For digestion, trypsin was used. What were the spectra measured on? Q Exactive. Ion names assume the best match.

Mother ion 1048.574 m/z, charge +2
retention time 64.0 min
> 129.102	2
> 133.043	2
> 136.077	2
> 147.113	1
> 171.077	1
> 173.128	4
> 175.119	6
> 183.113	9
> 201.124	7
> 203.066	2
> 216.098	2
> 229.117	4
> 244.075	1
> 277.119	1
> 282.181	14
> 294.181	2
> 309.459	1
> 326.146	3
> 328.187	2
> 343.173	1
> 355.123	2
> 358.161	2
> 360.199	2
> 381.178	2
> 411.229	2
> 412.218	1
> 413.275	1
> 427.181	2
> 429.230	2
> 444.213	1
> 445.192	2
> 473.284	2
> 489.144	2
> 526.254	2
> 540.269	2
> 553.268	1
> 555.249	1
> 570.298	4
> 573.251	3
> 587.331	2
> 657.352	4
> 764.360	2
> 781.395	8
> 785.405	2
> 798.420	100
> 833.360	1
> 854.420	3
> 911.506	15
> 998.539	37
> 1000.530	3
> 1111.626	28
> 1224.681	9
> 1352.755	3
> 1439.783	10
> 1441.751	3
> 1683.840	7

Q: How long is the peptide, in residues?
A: Number of residues: 19.

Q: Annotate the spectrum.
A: 175.119 (y1), 360.199 (y3), 473.284 (y4), 587.331 (y5), 798.420 (y7), 911.506 (y8), 998.539 (y9), 1111.626 (y10), 1352.755 (y12), 1439.783 (y13), 201.124 (b2), 413.275 (b4), 657.352 (b6), 343.173 (y3-NH3), 570.298 (y5-NH3), 781.395 (y7-NH3), 183.113 (b2-H2O), 282.181 (b3-H2O), 854.420 (b8-H2O), 173.128 (a2), 216.098 (int. SQ), 229.117 (int. LD), 326.146 (int. PNN), 328.187 (int. VLD), 358.161 (int. LDE), 412.218 (int. SIPN), 445.192 (int. LDES)

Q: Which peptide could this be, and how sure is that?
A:
1) VTVLDESQLLSIPNNLNAR, confident

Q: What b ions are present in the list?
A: b2, b4 and b6.

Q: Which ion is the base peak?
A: The peak at m/z 798.420 belongs to y7, i.e. the last 7 residues (PNNLNAR), charge 1+.